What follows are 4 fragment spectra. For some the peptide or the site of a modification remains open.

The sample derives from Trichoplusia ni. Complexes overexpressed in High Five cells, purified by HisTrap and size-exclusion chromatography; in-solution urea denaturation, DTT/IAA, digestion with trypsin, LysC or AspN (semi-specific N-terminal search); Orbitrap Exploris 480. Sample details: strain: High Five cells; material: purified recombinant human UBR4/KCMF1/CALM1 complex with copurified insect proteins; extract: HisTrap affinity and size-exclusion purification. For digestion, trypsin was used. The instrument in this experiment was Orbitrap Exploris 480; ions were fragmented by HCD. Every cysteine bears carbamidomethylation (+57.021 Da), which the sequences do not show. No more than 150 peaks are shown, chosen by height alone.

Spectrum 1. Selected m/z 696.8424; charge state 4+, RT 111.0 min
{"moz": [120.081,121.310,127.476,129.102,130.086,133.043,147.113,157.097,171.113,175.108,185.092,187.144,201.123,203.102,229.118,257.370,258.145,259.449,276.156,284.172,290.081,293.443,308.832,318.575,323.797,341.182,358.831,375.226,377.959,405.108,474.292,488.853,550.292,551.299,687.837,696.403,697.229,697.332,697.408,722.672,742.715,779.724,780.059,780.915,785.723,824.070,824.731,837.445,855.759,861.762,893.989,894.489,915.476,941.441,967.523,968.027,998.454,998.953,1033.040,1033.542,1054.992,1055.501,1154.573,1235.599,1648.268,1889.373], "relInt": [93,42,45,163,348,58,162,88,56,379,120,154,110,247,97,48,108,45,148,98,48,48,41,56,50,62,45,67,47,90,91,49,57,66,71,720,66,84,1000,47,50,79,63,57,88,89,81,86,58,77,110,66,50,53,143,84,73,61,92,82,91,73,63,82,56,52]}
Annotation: 147.11 (y1+ +K) | 276.16 (y2+ +E) | 375.23 (y3+ +V) | 474.29 (y4+ +V) | 837.45 (y14++) | 893.99 (y15++ +L) | 967.52 (y16++ +F) | 1033.04 (y17++ +M) | 203.10 (b2+ +TT) | 129.10 (y1-H2O+) | 130.09 (y1-NH3+) | 258.15 (y2-H2O+) | 185.09 (b2-H2O+) | 175.11 (a2+) | 201.12 (int. LD-CO) | 229.12 (int. LD) | 290.08 (int. EC) | 405.11 (int. DEC) | 120.08 (Imm-F) | 133.04 (Imm-C(cam)) | 894.49 (y15++ isotope) | 968.03 (y16++ isotope) | 1033.54 (y17++ isotope)
Best hit: TTLDECMFLLRSHTTEFLDVVEK 0.90
Formula: C122H194N30O40S2; Share of listed intensity explained: 41%; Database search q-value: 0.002; Protein's organism: Trichoplusia ni; Order taken from the database: L3-C6, L10-D19

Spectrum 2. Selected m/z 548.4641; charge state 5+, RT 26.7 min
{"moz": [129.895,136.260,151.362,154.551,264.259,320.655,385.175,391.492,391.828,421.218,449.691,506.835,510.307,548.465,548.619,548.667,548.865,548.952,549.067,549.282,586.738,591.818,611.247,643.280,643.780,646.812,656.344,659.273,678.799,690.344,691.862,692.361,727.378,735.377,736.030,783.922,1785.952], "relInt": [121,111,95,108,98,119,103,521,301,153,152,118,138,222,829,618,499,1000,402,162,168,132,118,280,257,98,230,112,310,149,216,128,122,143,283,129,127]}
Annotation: 591.82 (y9++) | 656.34 (y10++ +E) | 691.86 (y11++ +A) | 727.38 (y12++ +A) | 783.92 (y13++ +L) | 586.74 (b9++) | 391.49 (b9+++) | 643.28 (b10++ +L) | 678.80 (b11++ +A) | 385.18 (b3-H2O+) | 548.47 (precursor^5) | 391.83 (b9+++ isotope) | 548.67 (precursor^5 isotope) | 548.87 (precursor^5 2nd isotope) | 549.07 (precursor^5 3rd isotope) | 643.78 (b10++ isotope) | 692.36 (y11++ isotope)
Best hit: HQHMHDRDDLAAEQSERELRHK 0.60

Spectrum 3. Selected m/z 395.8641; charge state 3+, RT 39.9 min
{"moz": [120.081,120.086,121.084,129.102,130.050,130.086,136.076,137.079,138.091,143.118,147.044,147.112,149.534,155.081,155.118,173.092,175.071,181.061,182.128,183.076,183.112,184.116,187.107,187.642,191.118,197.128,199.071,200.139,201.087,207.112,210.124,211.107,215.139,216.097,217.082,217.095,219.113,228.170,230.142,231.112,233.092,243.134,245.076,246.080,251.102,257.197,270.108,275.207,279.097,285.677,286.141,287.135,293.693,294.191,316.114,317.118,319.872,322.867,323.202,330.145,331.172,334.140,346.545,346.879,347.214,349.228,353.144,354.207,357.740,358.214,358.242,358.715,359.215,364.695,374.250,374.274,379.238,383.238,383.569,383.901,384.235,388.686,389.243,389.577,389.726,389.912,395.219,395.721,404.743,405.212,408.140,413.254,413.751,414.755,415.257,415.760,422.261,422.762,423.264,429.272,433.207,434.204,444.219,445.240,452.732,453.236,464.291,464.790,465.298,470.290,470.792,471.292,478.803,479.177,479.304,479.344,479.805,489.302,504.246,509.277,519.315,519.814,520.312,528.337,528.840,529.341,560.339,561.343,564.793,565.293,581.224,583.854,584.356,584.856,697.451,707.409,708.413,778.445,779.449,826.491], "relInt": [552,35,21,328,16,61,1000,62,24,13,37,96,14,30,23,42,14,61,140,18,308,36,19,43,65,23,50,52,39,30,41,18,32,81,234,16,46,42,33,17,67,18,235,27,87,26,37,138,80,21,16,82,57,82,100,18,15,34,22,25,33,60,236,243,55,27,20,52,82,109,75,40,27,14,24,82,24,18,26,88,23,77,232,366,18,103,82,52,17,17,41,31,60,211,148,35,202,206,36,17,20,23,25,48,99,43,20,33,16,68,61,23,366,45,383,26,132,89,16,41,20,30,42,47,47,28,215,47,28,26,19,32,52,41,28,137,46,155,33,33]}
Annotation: 147.11 (y1+ +K) | 275.21 (y2+ +K) | 374.27 (y3+ +V) | 187.64 (y3++) | 489.30 (y4+ +D) | 560.34 (y5+ +A) | 707.41 (y6+ +F) | 354.21 (y6++) | 778.45 (y7+ +A) | 389.73 (y7++) | 279.10 (b2+ +YD) | 408.14 (b3+ +E) | 479.18 (b4+ +A) | 129.10 (y1-H2O+) | 130.09 (y1-NH3+) | 257.20 (y2-H2O+) | 471.29 (y4-H2O+) | 445.24 (y8-H2O++) | 251.10 (a2+) | 286.14 (int. ADV) | 316.11 (int. DEA) | 334.14 (int. FAD) | 433.21 (int. FADV) | 120.08 (Imm-F) | 136.08 (Imm-Y) | 121.08 (Imm-F isotope) | 137.08 (Imm-Y isotope) | 317.12 (int. DEA isotope) | 561.34 (y5+ isotope) | 708.41 (y6+ isotope) | 779.45 (y7+ isotope)
Best hit: YDEAFADVKK 0.99
Formula: C54H80N12O18; Share of listed intensity explained: 34%; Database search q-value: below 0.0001; Order taken from the database: Y1-D2

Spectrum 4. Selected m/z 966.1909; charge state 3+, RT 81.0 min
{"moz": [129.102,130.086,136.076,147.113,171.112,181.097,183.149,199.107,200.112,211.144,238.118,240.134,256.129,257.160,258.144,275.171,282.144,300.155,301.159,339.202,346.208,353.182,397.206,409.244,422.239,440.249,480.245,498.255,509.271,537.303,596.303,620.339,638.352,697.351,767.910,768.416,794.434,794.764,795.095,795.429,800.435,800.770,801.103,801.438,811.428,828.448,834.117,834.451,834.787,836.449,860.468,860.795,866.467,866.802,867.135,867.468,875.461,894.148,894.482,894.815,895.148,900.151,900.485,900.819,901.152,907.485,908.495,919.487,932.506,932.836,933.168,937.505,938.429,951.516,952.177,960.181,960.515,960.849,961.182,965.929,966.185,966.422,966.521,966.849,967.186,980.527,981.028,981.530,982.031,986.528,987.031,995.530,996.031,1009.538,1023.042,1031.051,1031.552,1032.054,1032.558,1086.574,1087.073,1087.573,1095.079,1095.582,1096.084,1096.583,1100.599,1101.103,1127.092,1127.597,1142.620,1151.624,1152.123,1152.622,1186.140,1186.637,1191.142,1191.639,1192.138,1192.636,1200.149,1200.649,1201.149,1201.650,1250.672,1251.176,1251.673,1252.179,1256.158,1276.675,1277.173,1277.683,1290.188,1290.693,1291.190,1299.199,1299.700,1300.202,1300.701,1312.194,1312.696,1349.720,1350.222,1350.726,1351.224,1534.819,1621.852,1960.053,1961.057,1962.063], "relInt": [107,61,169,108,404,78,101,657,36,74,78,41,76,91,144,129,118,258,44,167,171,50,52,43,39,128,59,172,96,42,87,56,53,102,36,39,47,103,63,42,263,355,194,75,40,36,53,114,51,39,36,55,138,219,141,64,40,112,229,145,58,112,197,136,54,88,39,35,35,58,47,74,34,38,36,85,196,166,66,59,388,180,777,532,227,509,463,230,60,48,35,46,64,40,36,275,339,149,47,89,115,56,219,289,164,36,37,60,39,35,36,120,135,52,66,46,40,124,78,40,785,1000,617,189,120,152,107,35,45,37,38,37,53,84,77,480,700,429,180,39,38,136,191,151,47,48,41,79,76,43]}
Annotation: 147.11 (y1+ +K) | 275.17 (y2+ +Q) | 346.21 (y3+ +A) | 509.27 (y4+ +Y) | 596.30 (y5+ +S) | 697.35 (y6+ +T) | 907.49 (y8+ +PI) | 1534.82 (y14+) | 767.91 (y14++) | 1621.85 (y15+ +S) | 811.43 (y15++) | 875.46 (y16++ +Q) | 1960.05 (y18+ +PL) | 980.53 (y18++) | 1031.05 (y19++ +T) | 1095.08 (y20++ +Q) | 1151.62 (y21++ +L) | 1200.15 (y22++ +P) | 1250.67 (y23++ +T) | 1299.20 (y24++ +P) | 866.47 (y24+++) | 1349.72 (y25++ +T) | 900.15 (y25+++) | 932.51 (y26+++ +P) | 199.11 (b2+ +TP) | 300.16 (b3+ +T) | 397.21 (b4+ +P) | 498.26 (b5+ +T) | 836.45 (b8+ +PLQ) | 937.51 (b9+ +T) | 995.53 (b19++) | 1100.60 (b21++ +PI) | 129.10 (y1-H2O+) | 130.09 (y1-NH3+) | 257.16 (y2-H2O+) | 258.14 (y2-NH3+) | 1086.57 (y20-NH3++) | 1191.14 (y22-H2O++) | 1191.64 (y22-NH3++) | 1290.19 (y24-H2O++) | 181.10 (b2-H2O+) | 282.14 (b3-H2O+) | 480.25 (b5-H2O+) | 919.49 (b9-H2O+) | 986.53 (b19-H2O++) | 1142.62 (b22-NH3++) | 171.11 (a2+) | 960.18 (precursor-H2O+++) | 960.52 (precursor-NH3+++) | 966.19 (precursor+++) | 183.15 (int. PL-CO) | 211.14 (int. PL) | 339.20 (int. PLQ) | 409.24 (int. PTPL) | 440.25 (int. TPLQ) | 537.30 (int. PTPLQ) | 638.35 (int. PTPLQT) | 136.08 (Imm-Y) | 200.11 (b2+ isotope) | 301.16 (b3+ isotope) | 768.42 (y14++ isotope) | 866.80 (y24+++ isotope) | 867.14 (y24+++ 2nd isotope) | 867.47 (y24+++ 3rd isotope) | 900.49 (y25+++ isotope) | 900.82 (y25+++ 2nd isotope) | 901.15 (y25+++ 3rd isotope) | 908.50 (y8+ isotope) | 932.84 (y26+++ isotope) | 933.17 (y26+++ 2nd isotope) | 960.85 (precursor-NH3+++ isotope) | 961.18 (precursor-NH3+++ 2nd isotope) | 966.52 (precursor+++ isotope) | 966.85 (precursor+++ 2nd isotope) | 967.19 (precursor+++ 3rd isotope) | 981.03 (y18++ isotope) | 981.53 (y18++ 2nd isotope) | 982.03 (y18++ 3rd isotope) | 987.03 (b19-H2O++ isotope) | 996.03 (b19++ isotope) | 1031.55 (y19++ isotope) | 1032.05 (y19++ 2nd isotope) | 1032.56 (y19++ 3rd isotope) | 1087.07 (y20-NH3++ isotope) | 1087.57 (y20-NH3++ 2nd isotope) | 1095.58 (y20++ isotope) | 1096.08 (y20++ 2nd isotope) | 1096.58 (y20++ 3rd isotope) | 1101.10 (b21++ isotope) | 1152.12 (y21++ isotope) | 1152.62 (y21++ 2nd isotope) | 1192.14 (y22-NH3++ isotope) | 1192.64 (y22-NH3++ 2nd isotope) | 1200.65 (y22++ isotope) | 1201.15 (y22++ 2nd isotope) | 1201.65 (y22++ 3rd isotope) | 1251.18 (y23++ isotope) | 1251.67 (y23++ 2nd isotope) | 1252.18 (y23++ 3rd isotope) | 1290.69 (y24-H2O++ isotope) | 1291.19 (y24-H2O++ 2nd isotope) | 1299.70 (y24++ isotope) | 1300.20 (y24++ 2nd isotope) | 1300.70 (y24++ 3rd isotope) | 1350.22 (y25++ isotope) | 1350.73 (y25++ 2nd isotope) | 1351.22 (y25++ 3rd isotope) | 1961.06 (y18+ isotope) | 1962.06 (y18+ 2nd isotope)
Best hit: TPTPTPLQTPLQSPVRTSSPITSYAQK 0.90
Formula: C128H210N34O42; Share of listed intensity explained: 85%; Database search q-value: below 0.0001; Protein's organism: Trichoplusia ni; Order taken from the database: P10-L11, P14-S19, P20-I21